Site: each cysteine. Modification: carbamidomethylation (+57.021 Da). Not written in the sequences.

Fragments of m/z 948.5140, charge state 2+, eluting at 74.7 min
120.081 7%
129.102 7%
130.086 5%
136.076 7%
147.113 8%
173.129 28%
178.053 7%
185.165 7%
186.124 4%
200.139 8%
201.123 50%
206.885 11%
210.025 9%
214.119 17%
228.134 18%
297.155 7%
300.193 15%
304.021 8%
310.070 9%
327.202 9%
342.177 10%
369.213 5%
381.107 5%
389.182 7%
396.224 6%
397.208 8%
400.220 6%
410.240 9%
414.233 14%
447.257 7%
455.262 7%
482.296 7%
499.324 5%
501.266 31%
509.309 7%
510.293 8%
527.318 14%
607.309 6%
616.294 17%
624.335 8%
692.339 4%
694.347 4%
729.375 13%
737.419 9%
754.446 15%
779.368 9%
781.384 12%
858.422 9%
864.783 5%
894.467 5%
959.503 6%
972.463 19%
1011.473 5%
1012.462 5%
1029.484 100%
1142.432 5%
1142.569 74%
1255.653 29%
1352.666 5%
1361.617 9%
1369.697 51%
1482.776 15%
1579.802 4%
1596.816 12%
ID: SLVNLNLLGNELDTD(-h2o)GVK
Probability correct: 80%
Alternative assignments: SLVNLNLLGNELDT(-h2o)DGVK (10%)
The fragments leave the site open.
Species: Homo sapiens
Precursor neutral mass: 1895.013 Da
Peak labels, assuming the first:
y1-H2O: 129.102
y1-NH3: 130.086
y1: 147.113
a2: 173.129
internal VN-CO: 186.124
internal NL-CO: 200.139
b2: 201.123
internal VN: 214.119
internal NL: 228.134
b3: 300.193
internal LVN: 327.202
internal NLN: 342.177
b4-H2O: 396.224
b4-NH3: 397.208
y4: 400.220
b4: 414.233
internal NLNL: 455.262
a5: 499.324
y5: 501.266
b5-H2O: 509.309
b5-NH3: 510.293
b5: 527.318
y6: 616.294
b6-NH3: 624.335
y7: 729.375
b7-NH3: 737.419
b7: 754.446
y8: 858.422
y9: 972.463
y10-H2O: 1011.473
y10-NH3: 1012.462
y10: 1029.484
y11: 1142.569
y12: 1255.653
y13-NH3: 1352.666
y13: 1369.697
y14: 1482.776
y15-NH3: 1579.802
y15: 1596.816

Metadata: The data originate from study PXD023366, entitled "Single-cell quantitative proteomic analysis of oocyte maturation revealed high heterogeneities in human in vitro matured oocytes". Origin (species): Homo sapiens. Single-cell label-free proteomics compared human oocytes at the germinal vesicle (immature) stage with metaphase II oocytes matured in vitro or in vivo, to describe protein changes during maturation and heterogeneity of in vitro matured oocytes. Several oocytes were often taken from the same donor. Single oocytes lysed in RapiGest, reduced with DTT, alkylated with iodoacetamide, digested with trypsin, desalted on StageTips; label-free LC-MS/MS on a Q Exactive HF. Conditions of this sample: material: oocyte (single cell); time: metaphase II; treatment: in vivo maturation. Protease for the digest: trypsin. Which instrument and fragmentation? Q Exactive HF and HCD.